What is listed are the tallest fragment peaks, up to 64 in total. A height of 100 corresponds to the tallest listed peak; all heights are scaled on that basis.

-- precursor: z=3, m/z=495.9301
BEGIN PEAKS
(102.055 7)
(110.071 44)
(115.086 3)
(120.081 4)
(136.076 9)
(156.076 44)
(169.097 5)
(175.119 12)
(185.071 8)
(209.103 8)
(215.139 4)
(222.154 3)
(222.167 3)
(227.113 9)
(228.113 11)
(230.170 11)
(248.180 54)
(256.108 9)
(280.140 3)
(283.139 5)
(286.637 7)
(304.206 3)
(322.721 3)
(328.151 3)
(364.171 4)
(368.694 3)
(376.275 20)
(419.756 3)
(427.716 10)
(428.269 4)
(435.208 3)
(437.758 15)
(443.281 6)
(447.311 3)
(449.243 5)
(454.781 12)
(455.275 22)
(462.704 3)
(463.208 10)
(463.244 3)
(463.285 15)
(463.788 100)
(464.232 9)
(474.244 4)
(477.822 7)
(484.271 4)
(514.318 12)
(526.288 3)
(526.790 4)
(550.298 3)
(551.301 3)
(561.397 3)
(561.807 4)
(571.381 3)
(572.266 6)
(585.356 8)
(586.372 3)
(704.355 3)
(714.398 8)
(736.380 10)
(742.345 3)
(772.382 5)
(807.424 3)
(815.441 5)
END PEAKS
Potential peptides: {"[TMT6plex]-AAAAAETVHAHAH": 0.99}
Chemical formula: C61[13C]4H101N20[15N]O19 | Calculated monoisotopic mass: 1484.7687 Da | Share of listed intensity explained: 32% | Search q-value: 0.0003 | Taxon: Oceanidesulfovibrio marinus | Observed mass: 1484.768 Da | Termini: one end was not made by the enzyme
Fragment annotation: 102.055: Imm-E; 110.071: Imm-H; 156.076: y1; 209.103: y2-H2O; 227.113: y2; 230.170: cleaved tag; 280.140: int(AHA); 286.637: y5^2; 364.171: y3; 435.208: y4; 443.281: b3; 514.318: b4; 526.288: b9^2; 526.790: b9^2+i; 561.807: b10^2; 572.266: y5; 585.356: b5; 714.398: b6; 772.382: y7; 815.441: b7

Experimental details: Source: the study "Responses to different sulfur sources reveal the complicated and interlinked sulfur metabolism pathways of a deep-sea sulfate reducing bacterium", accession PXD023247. Organism of origin: Oceanidesulfovibrio marinus. Conditions of this sample: run type: fraction series; strain: CS1; material: cells. The digesting enzyme was trypsin. Instrument: Q Exactive Plus (fragmentation by HCD).